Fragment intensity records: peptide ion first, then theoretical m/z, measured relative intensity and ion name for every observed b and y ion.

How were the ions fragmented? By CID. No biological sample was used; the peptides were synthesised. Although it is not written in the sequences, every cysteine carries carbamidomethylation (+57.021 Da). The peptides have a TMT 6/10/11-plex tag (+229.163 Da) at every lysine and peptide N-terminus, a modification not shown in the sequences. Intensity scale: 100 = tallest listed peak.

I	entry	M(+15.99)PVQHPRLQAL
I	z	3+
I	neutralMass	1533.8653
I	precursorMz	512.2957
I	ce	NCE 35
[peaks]
> 697.436(100) <y6+>
> 702.393(75) <b10++>
> 666.874(52) <b9++>
> 419.726(39) <b5++>
> 701.385(39) <b4+>
> 481.780(20) <y8++>
> 834.494(20) <y7+>
> 417.751(17) <y7++>
> 377.206(14) <b1+>
> 573.327(14) <b3+>
> 602.845(7) <b8++>
> 962.553(6) <y8+>
> 203.139(5) <y2+>
> 546.303(4) <b7++>
> 349.221(3) <y6++>
> 579.841(3) <y10++>
> 838.444(3) <b5+>
> 600.383(2) <y5+>
> 468.252(1) <b6++>

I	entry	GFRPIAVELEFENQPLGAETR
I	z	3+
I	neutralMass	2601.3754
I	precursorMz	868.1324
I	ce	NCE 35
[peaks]
> 743.405(100) <y7+>
> 809.446(74) <b12++>
> 930.496(57) <b14++>
> 744.924(50) <b11++>
> 671.390(48) <b10++>
> 550.327(37) <b8++>
> 1164.115(34) <b19++>
> 985.506(28) <y9+>
> 1099.646(22) <b8+>
> 606.869(20) <b9++>
> 1261.617(20) <y11+>
> 1114.549(19) <y10+>
> 1035.565(18) <b16++>
> 533.268(16) <y5+>
> 1341.773(16) <b10+>
> 276.167(11) <y2+>
> 1214.639(10) <b20++>
> 970.604(8) <b7+>
> 476.246(7) <y4+>
> 816.897(7) <y14++>
> 1064.075(7) <b17++>
> 1390.660(7) <y12+>
> 1503.744(6) <y13+>
> 485.805(5) <b7++>
> 646.352(5) <y6+>
> 979.023(5) <b15++>
> 1212.730(5) <b9+>
> 436.271(4) <b6++>
> 1488.841(4) <b11+>
> 405.209(3) <y3+>
> 590.361(3) <b3+>
> 695.833(3) <y12++>
> 800.498(3) <b5+>
> 871.463(3) <y8+>
> 1617.884(3) <b12+>
> 1731.927(3) <b13+>
> 1859.985(3) <b14+>
> 372.206(2) <y7++>
> 631.312(2) <y11++>
> 400.753(1) <b5++>
> 752.376(1) <y13++>
> 1158.603(1) <y20++>
> 1632.786(1) <y14+>

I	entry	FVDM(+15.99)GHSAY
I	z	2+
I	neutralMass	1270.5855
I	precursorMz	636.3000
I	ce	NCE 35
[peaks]
> 510.245(100) <b7++>
> 545.763(83) <b8++>
> 591.334(70) <b3+>
> 466.729(67) <b6++>
> 681.266(22) <y6+>
> 795.391(16) <b5+>
> 932.450(14) <b6+>
> 476.307(10) <b2+>
> 738.369(7) <b4+>
> 796.293(6) <y7+>
> 477.209(4) <y4+>
> 377.239(3) <b1+>
> 340.150(1) <y3+>
> 534.231(1) <y5+>

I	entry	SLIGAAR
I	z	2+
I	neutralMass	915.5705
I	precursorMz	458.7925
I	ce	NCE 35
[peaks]
> 671.429(100) <b5+>
> 600.383(80) <y6+>
> 742.466(70) <b6+>
> 175.119(52) <y1+>
> 430.286(44) <b2+>
> 543.370(41) <b3+>
> 317.193(23) <y3+>
> 487.299(21) <y5+>
> 374.215(19) <y4+>
> 300.695(7) <y6++>
> 246.156(3) <y2+>
> 187.611(2) <y4++>

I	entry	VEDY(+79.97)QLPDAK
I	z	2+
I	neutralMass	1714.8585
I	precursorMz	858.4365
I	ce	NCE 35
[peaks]
> 447.313(100) <y2+>
> 1269.560(87) <b8+>
> 659.393(74) <y4+>
> 1057.480(68) <b6+>
> 573.308(51) <b3+>
> 1143.565(33) <y7+>
> 944.396(18) <b5+>
> 772.477(14) <y5+>
> 458.281(13) <b2+>
> 376.276(12) <y1+>
> 1258.592(12) <y8+>
> 1340.597(11) <b9+>
> 329.239(10) <b1+>
> 816.338(7) <b4+>
> 562.340(4) <y3+>
> 572.286(3) <y7++>
> 900.535(3) <y6+>
> 1154.533(2) <b7+>
> 1387.634(1) <y9+>

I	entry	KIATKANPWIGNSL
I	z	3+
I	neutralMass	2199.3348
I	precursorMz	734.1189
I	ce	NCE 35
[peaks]
> 707.971(100) <b7++>
> 906.079(72) <b10++>
> 849.537(66) <b9++>
> 934.590(23) <b11++>
> 786.414(14) <y7+>
> 650.950(13) <b6++>
> 991.611(10) <b12++>
> 615.431(8) <b5++>
> 756.497(8) <b8++>
> 503.282(5) <y5+>
> 587.428(4) <b1+>
> 689.362(3) <y6+>
> 350.760(2) <b2++>
> 386.278(2) <b3++>
> 700.512(2) <b2+>
> 715.404(2) <y11++>
> 771.549(2) <b3+>
> 900.457(2) <y8+>
> 294.218(1) <b1++>
> 1035.127(1) <b13++>

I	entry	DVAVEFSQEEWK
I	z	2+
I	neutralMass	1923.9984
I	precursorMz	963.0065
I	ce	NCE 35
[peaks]
> 743.414(100) <b5+>
> 515.303(89) <b3+>
> 1182.599(88) <y7+>
> 1311.642(79) <y8+>
> 1035.531(69) <y6+>
> 614.371(67) <b4+>
> 562.355(63) <y2+>
> 444.266(51) <b2+>
> 345.197(49) <b1+>
> 1363.658(48) <b10+>
> 890.482(45) <b6+>
> 1481.747(42) <y10+>
> 1410.710(41) <y9+>
> 691.398(39) <y3+>
> 1234.615(33) <b9+>
> 820.440(29) <y4+>
> 376.276(28) <y1+>
> 1580.816(22) <y11+>
> 977.514(17) <b7+>
> 1105.573(15) <b8+>
> 1549.737(15) <b11+>
> 948.499(7) <y5+>

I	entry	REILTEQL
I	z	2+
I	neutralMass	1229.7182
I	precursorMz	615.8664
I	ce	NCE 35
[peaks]
> 550.319(100) <b7++>
> 486.290(39) <b6++>
> 971.572(8) <b6+>
> 421.768(6) <b5++>
> 515.314(6) <b2+>
> 741.482(5) <b4+>
> 371.245(3) <b4++>
> 842.530(3) <b5+>
> 260.160(2) <y2+>
> 386.271(2) <b1+>
> 490.251(2) <y4+>
> 603.335(2) <y5+>
> 628.398(2) <b3+>
> 845.461(2) <y7+>
> 716.419(1) <y6+>
> 1099.631(1) <b7+>